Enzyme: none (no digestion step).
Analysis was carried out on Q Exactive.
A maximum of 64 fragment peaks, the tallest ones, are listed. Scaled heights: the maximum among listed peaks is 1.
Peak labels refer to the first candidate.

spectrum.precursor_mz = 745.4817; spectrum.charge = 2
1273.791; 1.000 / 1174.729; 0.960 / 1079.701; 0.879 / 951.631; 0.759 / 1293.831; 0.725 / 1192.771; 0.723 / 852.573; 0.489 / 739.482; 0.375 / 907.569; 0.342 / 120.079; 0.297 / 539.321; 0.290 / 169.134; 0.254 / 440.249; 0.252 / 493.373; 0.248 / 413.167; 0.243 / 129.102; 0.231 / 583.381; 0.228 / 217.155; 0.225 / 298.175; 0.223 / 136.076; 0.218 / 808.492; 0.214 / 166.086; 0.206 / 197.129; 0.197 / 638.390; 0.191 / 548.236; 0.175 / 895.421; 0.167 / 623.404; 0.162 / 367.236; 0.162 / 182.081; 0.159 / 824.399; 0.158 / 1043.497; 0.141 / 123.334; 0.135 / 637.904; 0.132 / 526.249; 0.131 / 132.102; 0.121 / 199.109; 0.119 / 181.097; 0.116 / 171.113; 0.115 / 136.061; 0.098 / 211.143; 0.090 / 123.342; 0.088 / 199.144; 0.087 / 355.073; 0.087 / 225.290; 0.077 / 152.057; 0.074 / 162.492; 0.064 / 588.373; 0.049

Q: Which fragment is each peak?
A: 1273.791 -> b_12, 1174.729 -> b_11, 1079.701 -> y_10, 951.631 -> y_9, 1293.831 -> y_12, 1192.771 -> y_11, 852.573 -> y_8, 739.482 -> y_7, 907.569 -> b_8, 539.321 -> b_5, 169.134 -> a_2, 440.249 -> internal-PTLQ, 583.381 -> y_6, 217.155 -> y_2, 298.175 -> b_3, 197.129 -> b_2, 638.390 -> b_6, 367.236 -> internal-PGLV, 199.109 -> internal-PT, 181.097 -> internal-PT-H2O, 171.113 -> internal-GL, 199.144 -> y_2-H2O, 588.373 -> y_11-NH3++

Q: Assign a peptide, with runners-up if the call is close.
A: {"VPTLQVLRPGLVVV": "secure"}

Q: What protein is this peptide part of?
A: ATP synthase F(1) complex subunit delta, mitochondrial (ATP5F1D, P30049), residues 74 to 87.

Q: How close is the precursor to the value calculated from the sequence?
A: Referenced to the computed m/z of 745.4769, the error is +6.5 ppm.